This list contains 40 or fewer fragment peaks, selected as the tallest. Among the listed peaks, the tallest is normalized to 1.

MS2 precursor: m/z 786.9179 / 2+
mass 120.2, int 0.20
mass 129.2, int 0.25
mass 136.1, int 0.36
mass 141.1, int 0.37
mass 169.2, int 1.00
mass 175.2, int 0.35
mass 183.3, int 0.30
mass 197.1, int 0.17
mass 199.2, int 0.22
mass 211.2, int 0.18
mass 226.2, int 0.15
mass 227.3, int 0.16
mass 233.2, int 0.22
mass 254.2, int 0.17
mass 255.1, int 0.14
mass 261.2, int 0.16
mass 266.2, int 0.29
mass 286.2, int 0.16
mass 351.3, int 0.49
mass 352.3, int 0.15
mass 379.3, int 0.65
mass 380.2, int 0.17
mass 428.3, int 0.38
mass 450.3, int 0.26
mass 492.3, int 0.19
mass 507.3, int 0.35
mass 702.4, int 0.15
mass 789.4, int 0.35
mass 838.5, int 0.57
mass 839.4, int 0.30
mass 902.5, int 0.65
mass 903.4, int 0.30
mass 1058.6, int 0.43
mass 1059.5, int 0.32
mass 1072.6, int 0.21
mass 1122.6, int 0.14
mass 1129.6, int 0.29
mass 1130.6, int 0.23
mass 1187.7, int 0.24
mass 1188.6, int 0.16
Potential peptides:
1. GASGIDGLLSTAAGVQR (90%)
PTMs: none
Calculated monoisotopic mass: 1571.8267 Da
Precursor mass error: -3.5 ppm
Intensity explained: 24%
Bonds covered: 7 of 16
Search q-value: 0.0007
Source protein: 2-succinyl-5-enolpyruvyl-6-hydroxy-3-cyclohexene-1-carboxylate synthase (menD, Q8XDX8)
Residues: 414-430
Measured neutral mass: 1571.821 Da
Residues whose order the peaks leave open: G1-A2, S3-I5, G7-L8, T11-Q16
Matched peaks: 902.5 is y9, 789.4 is y8, 175.2 is y1, 903.4 is y9 M+1, 129.2 is b2, 1187.7 is y12, 1072.6 is y11, 1188.6 is y12 M+1, 286.2 is y2-NH3, 702.4 is y7

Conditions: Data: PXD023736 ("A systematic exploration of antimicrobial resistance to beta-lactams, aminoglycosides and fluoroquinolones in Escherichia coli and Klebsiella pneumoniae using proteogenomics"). Sample origin: Escherichia coli. Experimental condition: material: cell pellet; medium: Mueller-Hinton II broth; time: overnight culture. Proteins were digested with trypsin. MS2 spectra: HCD, acquired on Orbitrap Fusion Lumos. Low-resolution MS/MS; allow 0.5 m/z on fragment masses.